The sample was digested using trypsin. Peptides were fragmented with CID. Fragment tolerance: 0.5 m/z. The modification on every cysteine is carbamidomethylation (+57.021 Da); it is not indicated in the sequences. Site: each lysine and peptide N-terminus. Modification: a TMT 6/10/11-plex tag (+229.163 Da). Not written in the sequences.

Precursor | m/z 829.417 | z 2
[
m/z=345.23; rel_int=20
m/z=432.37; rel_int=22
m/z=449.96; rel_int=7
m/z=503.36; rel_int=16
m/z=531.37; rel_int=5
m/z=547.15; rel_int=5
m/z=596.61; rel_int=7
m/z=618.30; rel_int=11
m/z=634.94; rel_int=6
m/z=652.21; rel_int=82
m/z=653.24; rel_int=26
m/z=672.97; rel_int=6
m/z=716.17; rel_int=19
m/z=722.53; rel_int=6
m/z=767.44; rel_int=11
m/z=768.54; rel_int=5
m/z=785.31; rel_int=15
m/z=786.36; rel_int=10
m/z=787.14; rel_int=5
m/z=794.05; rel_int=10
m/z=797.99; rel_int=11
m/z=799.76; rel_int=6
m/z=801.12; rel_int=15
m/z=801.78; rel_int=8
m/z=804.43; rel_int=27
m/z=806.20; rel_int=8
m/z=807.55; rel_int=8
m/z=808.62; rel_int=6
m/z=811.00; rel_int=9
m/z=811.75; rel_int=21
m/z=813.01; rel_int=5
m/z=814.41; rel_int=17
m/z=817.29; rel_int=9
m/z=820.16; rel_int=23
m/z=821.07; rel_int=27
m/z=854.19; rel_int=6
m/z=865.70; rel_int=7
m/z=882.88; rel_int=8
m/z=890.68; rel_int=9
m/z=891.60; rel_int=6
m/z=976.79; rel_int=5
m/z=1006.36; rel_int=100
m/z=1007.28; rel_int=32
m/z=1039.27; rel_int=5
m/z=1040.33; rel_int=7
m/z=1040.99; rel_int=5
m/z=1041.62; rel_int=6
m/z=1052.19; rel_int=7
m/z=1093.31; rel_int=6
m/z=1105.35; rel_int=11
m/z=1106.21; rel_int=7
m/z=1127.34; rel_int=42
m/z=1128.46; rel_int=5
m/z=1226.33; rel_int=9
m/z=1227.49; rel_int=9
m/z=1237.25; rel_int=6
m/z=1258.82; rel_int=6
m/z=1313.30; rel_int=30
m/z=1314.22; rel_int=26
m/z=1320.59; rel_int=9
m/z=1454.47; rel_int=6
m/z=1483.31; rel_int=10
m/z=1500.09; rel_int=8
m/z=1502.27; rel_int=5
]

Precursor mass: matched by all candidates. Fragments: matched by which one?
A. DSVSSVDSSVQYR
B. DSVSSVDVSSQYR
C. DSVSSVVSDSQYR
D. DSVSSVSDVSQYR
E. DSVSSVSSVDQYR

D

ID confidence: 99%
Annotated peaks:
652.21: y5
767.44: y6
854.19: y7
1040.33: y9
1127.34: y10
1226.33: y11
1313.30: y12
345.23: b1
531.37: b3
618.30: b4
804.43: b6
1006.36: b8
1105.35: b9
1320.59: b11
503.36: a3
820.16: precursor-H2O 2+
653.24: y5 isotope
768.54: y6 isotope
1007.28: b8 isotope
1106.21: b9 isotope
1128.46: y10 isotope
1314.22: y12 isotope